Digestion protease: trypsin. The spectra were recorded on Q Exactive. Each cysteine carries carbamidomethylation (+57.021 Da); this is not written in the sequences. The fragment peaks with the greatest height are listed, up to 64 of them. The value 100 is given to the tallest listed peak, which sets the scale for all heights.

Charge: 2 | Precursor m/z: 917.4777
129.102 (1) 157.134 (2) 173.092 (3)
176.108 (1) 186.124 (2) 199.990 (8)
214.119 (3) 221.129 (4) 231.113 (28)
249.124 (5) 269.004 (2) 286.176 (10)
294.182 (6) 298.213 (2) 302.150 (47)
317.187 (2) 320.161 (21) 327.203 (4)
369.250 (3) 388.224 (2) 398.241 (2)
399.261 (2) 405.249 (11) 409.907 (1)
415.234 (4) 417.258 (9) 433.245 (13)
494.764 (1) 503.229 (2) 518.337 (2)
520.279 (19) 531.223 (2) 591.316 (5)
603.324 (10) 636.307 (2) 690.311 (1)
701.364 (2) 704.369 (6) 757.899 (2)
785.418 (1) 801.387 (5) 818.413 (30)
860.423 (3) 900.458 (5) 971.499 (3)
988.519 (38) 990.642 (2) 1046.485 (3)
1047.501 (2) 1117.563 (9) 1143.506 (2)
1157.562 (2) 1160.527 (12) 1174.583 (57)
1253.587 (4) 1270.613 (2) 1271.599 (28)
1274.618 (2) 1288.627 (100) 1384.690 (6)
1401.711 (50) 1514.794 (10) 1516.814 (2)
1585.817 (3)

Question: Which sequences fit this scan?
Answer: FTALLNGEAVNTGENRK, confident, 99%

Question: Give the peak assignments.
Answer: 129.102 y1-H2O, 173.092 internal-TA, 186.124 internal-VN-CO, 214.119 internal-VN, 221.129 a2, 231.113 b2-H2O, 249.124 b2, 286.176 internal-TAL, 298.213 internal-ALL, 302.150 b3-H2O, 320.161 b3, 398.241 internal-LLNG, 399.261 internal-TALL, 405.249 a4, 415.234 b4-H2O, 417.258 y3, 433.245 b4, 494.764 y9^2, 603.324 y5, 636.307 y12-NH3^2, 701.364 y13^2, 704.369 y6, 757.899 y14^2, 801.387 y7-NH3, 818.413 y7, 971.499 y9-NH3, 988.519 y9, 1117.563 y10, 1157.562 y11-NH3, 1174.583 y11, 1270.613 y12-H2O, 1271.599 y12-NH3, 1288.627 y12, 1384.690 y13-NH3, 1401.711 y13, 1514.794 y14

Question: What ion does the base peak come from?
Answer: m/z 1288.627: y12, the last 12 residues (NGEAVNTGENRK), charge 1+.

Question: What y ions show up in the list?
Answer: y3, y5, y6, y7, y9, y10, y11, y12, y13 and y14.

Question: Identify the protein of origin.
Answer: Glucose-6-phosphate isomerase (pgi, A0A0B7H033, Treponema phagedenis), residues 76 to 92.

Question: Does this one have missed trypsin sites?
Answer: No cut occurred after R16, so the count is 1.